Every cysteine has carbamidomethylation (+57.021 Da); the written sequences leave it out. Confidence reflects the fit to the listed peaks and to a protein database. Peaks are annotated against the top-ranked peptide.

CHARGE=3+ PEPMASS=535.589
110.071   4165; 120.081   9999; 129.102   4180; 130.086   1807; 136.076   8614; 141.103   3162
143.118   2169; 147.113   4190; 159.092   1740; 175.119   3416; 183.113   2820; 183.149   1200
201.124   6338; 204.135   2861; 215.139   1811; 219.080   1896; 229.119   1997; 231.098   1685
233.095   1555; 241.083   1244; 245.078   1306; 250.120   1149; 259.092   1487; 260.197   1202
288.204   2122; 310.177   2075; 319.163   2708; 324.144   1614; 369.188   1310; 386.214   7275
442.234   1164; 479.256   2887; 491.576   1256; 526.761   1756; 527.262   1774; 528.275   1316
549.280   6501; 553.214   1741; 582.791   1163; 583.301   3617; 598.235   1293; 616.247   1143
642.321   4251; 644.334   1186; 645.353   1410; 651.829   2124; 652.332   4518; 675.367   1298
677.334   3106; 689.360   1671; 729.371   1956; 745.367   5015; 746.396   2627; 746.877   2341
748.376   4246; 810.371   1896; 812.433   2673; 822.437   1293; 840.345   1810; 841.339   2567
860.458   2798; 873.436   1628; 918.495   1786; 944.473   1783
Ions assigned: 175.119 y1, 386.214 y3, 549.280 y4, 677.334 y5, 748.376 y6, 245.078 b2, 616.247 b5, 369.188 y3-NH3, 598.235 b5-H2O, 442.234 ELQA internal, 136.076 immonium Y
Peptide: EDLEELQAQYPNR
Assignment confidence: 0.99
PTMs: none; Formula: C68H105N19O26; Matched intensity: 23%; Backbone bonds with an ion: 7 of 12; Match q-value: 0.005; Source protein: NADH-cytochrome b5 reductase 1 (Cyb5r1, Q9DB73); Position in protein: 224-236

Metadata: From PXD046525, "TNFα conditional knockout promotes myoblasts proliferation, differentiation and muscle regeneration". Sample origin: Mus musculus. The sample: material: primary myoblasts; genotype: floxed control (Tnf flox); time: 2 days differentiation; extract: cytoplasmic protein fraction. enzyme=trypsin. Data were collected with HCD fragmentation on Orbitrap Exploris 480.